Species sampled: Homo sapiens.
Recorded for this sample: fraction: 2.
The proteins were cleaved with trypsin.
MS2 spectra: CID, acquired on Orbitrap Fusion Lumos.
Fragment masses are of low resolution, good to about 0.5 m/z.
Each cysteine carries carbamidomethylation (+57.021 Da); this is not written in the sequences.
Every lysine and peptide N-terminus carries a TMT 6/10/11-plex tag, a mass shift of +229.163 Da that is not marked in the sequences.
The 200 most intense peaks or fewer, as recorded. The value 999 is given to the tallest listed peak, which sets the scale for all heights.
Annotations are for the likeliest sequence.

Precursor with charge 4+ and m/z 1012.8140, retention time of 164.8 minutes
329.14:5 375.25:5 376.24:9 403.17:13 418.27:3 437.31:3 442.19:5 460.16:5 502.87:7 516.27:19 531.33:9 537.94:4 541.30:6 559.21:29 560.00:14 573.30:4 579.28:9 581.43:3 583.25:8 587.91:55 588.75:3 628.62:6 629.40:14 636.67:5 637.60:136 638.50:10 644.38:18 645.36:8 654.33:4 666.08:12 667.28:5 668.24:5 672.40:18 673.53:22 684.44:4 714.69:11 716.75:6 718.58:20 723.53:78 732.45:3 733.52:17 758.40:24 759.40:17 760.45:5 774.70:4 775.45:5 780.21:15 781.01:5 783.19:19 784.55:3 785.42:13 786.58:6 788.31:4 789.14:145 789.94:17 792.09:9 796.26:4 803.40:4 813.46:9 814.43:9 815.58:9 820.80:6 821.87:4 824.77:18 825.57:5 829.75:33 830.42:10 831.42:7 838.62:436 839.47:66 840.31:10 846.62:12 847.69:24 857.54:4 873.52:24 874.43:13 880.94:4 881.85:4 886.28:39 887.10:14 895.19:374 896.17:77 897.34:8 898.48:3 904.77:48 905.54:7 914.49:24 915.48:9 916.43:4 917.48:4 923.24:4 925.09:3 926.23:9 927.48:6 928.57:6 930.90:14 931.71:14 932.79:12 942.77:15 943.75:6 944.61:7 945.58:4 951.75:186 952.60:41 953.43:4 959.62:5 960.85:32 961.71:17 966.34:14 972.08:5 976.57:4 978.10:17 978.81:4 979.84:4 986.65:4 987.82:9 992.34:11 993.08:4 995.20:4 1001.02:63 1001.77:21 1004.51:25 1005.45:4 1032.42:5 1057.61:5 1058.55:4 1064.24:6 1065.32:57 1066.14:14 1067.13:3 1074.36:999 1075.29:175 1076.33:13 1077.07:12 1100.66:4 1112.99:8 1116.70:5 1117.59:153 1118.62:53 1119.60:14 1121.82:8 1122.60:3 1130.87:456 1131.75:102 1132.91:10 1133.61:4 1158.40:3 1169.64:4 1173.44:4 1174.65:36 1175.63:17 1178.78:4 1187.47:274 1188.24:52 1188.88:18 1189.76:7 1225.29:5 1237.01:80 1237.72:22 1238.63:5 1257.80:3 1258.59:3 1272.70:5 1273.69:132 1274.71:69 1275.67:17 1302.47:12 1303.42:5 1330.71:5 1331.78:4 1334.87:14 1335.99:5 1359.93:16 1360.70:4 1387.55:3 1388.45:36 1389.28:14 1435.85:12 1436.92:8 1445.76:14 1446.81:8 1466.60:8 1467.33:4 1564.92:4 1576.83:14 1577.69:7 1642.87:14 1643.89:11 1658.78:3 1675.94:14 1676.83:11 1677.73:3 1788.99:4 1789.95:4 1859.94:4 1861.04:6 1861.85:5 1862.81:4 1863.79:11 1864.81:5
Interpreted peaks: y_10²⁺ (847.69), y_11²⁺ +N (904.77), y_15²⁺ (1130.87), y_16²⁺ +L (1187.47), y_17²⁺ +V (1237.01), y_20²⁺ +GDM (1388.45), b_6 (873.52), b_7 +M (1004.51), b_8 +I (1117.59), b_9 +G (1174.65), b_9²⁺ (587.91), b_10 +V (1273.69), b_10²⁺ (637.60), b_12²⁺ +GD (723.53), b_13²⁺ +M (789.14), b_14²⁺ +V (838.62), b_15²⁺ +L (895.19), b_16²⁺ +L (951.75), y_14²⁺ or y_5 (1074.36), b_6 iso1 (874.43), b_7 iso1 (1005.45), b_8 iso1 (1118.62), b_9 iso1 (1175.63), b_10 iso1 (1274.71)
Rank 1: TSLLDNMIGVGDMVLLEPLNEETFINNLKK
Assignment confidence: confident
Modifications: only the fixed ones; Elemental formula: C172[13C]12H306N39[15N]3O54S2; Calculated monoisotopic mass: 4047.2245 Da; Precursor error: +0.6 ppm; Matched intensity: 64%; Bond coverage: 12 of 29; Protein: Unconventional myosin-Ib (MYO1B, O43795); Location: 8-37; Protein's organism: Homo sapiens; Stretches of unproven order: T1-N6, G11-D12, E17-L19, E21-K30